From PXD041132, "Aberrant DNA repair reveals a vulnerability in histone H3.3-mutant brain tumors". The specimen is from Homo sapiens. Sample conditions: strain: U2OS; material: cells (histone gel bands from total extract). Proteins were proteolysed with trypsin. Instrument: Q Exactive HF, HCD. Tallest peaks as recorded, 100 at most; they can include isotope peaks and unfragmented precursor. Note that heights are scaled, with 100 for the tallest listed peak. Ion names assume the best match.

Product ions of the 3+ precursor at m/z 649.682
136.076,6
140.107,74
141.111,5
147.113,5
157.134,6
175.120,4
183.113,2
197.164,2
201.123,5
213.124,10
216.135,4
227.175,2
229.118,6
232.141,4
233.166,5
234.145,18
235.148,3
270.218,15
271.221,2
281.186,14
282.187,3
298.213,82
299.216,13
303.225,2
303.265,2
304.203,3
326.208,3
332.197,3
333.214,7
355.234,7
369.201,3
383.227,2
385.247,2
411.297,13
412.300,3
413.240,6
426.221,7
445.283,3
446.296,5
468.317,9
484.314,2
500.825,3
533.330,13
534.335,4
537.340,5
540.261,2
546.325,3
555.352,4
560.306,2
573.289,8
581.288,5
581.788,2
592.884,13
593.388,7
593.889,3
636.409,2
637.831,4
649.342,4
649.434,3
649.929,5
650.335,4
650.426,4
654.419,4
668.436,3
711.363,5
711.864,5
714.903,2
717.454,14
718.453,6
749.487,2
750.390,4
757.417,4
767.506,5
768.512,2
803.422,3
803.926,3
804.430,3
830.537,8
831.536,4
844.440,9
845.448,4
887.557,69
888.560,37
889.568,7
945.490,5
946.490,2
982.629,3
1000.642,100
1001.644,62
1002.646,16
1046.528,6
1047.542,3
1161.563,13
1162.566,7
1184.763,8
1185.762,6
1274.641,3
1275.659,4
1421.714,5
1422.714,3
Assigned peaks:
- y10, 1161.56
- y7, 844.44
- y5, 573.29
- y10 isotope, 1162.57
- y4, 426.22
- y9, 1046.53
- b2, 229.12
- y12++, 711.36
- y8, 945.49
- y12, 1421.71
- a2, 201.12
- y10++, 581.29
- y12++ isotope, 711.86
- y6, 757.42
- y11++, 637.83
- y1, 175.12
- y2, 232.14
- y7 isotope, 845.45
- y11, 1274.64
- y12 isotope, 1422.71
- y13++ isotope, 803.93
- y13++ 2nd isotope, 804.43
- y13++, 803.42
- y3, 369.20
- y8 isotope, 946.49
- y10++ isotope, 581.79
Candidate sequences:
1. IDLK[Propionyl]FIDTTSK[Propionyl]FGHGR (uncertain)
Precursor neutral mass: 1946.024 Da